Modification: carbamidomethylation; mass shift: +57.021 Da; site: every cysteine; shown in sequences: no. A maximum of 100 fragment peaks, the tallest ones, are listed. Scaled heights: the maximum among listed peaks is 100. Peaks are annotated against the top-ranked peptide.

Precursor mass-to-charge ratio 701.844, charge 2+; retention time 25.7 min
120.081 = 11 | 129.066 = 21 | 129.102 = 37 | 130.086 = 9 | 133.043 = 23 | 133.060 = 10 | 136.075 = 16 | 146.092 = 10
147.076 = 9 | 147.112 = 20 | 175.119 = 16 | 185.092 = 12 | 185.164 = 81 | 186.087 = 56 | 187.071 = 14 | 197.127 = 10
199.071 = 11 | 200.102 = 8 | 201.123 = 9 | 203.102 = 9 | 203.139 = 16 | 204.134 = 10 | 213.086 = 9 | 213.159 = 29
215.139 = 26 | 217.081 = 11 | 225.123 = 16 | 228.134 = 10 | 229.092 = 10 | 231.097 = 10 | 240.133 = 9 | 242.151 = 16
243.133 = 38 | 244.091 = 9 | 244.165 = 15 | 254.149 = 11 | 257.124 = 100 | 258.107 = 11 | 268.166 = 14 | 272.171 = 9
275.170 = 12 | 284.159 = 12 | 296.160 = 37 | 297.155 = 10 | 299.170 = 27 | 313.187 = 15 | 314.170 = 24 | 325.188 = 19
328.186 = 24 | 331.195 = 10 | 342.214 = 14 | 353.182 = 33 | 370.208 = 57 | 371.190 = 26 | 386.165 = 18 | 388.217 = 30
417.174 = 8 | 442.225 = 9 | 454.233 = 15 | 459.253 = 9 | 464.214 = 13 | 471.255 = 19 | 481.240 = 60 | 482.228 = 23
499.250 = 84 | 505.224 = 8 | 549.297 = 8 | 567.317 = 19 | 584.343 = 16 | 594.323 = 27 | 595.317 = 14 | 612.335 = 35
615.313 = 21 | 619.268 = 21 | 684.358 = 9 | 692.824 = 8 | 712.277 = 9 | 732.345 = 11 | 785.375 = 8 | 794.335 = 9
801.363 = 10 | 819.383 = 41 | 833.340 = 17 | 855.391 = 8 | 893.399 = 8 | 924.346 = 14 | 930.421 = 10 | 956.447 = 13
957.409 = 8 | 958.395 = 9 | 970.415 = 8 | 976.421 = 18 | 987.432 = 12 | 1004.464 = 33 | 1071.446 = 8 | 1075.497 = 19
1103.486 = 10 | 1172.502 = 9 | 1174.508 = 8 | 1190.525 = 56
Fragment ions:
147.112	y1
275.170	y2
505.224	y4
619.268	y5
732.345	y6
819.383	y7
1004.464	y9
1075.497	y10
1190.525	y11
213.159	b2
328.186	b3
129.102	y1-H2O
130.086	y1-NH3
930.421	y8-NH3
987.432	y9-NH3
185.164	a2
244.091	internal-DAG
257.124	internal-AGQ
Top candidate: LVDAGQSLNDDQK
Match probability: 99%
Other possibilities: nothing close
Modified residues: none; Chemical formula: C57H95N17O24; Theoretical neutral mass: 1401.6736 Da; Bonds covered: 9 of 12; From protein: Caprin-1 (Caprin1, A0A2B4SKV5); Residues: 49-61; Order taken from the database: L1-V2, G5-Q6

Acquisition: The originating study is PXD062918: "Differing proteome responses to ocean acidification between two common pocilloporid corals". The sample derives from Stylophora pistillata. Recorded for this sample: material: whole body tissue; treatment: seawater pCO2 ~480 ppm (control); time: 62 days; medium: seawater at 28 C; method: Q Exactive HF, label-free. Digestion of the proteins employed trypsin. Method used for fragmentation: HCD.